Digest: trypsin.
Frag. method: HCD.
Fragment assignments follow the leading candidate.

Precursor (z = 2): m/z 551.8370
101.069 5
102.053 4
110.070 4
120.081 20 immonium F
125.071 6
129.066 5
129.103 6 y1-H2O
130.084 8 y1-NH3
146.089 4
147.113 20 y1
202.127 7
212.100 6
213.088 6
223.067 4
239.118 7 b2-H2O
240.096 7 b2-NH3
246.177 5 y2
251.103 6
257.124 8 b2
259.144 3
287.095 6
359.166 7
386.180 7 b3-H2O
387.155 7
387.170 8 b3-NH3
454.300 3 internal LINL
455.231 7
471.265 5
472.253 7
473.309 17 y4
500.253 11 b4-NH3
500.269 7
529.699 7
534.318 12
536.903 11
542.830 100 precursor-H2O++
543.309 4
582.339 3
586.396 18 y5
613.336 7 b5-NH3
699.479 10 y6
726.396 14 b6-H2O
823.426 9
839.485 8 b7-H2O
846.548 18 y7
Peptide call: QQFLINLVK (very high)
Theoretical neutral mass: 1101.6546 Da; Error: +4.4 ppm; Matched intensity: 67%; Backbone bonds with an ion: 6 of 8